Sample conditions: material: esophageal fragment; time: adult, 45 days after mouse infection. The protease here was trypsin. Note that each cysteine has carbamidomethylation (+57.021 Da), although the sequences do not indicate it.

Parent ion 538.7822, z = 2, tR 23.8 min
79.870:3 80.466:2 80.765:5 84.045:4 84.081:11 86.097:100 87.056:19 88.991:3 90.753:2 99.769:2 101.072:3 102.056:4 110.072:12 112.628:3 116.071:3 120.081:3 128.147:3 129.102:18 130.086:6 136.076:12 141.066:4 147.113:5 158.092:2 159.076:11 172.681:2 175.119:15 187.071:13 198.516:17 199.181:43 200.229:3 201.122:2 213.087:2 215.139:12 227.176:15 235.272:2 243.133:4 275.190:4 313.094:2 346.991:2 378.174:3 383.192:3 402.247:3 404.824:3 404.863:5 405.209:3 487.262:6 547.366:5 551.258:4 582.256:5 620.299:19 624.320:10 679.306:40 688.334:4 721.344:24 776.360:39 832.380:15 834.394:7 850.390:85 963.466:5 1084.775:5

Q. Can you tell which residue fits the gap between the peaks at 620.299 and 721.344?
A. Here the gap is 101.045, a match for threonine (T) with its residue mass of 101.048.

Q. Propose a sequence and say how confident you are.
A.
1. LLETSQTER [0.99]

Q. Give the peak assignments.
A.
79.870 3 ?
80.466 2 ?
80.765 5 ?
84.045 4 immonium E-H2O
84.081 11 ?
86.097 100 immonium L/I
87.056 19 ?
88.991 3 ?
90.753 2 ?
99.769 2 ?
101.072 3 immonium Q
102.056 4 immonium E
110.072 12 ?
112.628 3 ?
116.071 3 ?
120.081 3 ?
128.147 3 ?
129.102 18 ?
130.086 6 ?
136.076 12 ?
141.066 4 ?
147.113 5 ?
158.092 2 y(1)-NH3
159.076 11 ?
172.681 2 ?
175.119 15 y(1)
187.071 13 ?
198.516 17 ?
199.181 43 a(2)
200.229 3 ?
201.122 2 ?
213.087 2 ?
215.139 12 internal LE-CO
227.176 15 b(2)
235.272 2 ?
243.133 4 internal LE
275.190 4 ?
313.094 2 ?
346.991 2 ?
378.174 3 ?
383.192 3 ?
402.247 3 ?
404.824 3 ?
404.863 5 ?
405.209 3 y(3)
487.262 6 ?
547.366 5 ?
551.258 4 ?
582.256 5 ?
620.299 19 y(5)
624.320 10 ?
679.306 40 ?
688.334 4 ?
721.344 24 y(6)
776.360 39 ?
832.380 15 y(7)-H2O
834.394 7 ?
850.390 85 y(7)
963.466 5 y(8)
1084.775 5 ?

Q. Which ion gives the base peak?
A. You are looking at immonium L/I at m/z 86.097, which corresponds to the immonium ion of leucine or isoleucine.

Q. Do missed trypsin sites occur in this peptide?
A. There are none.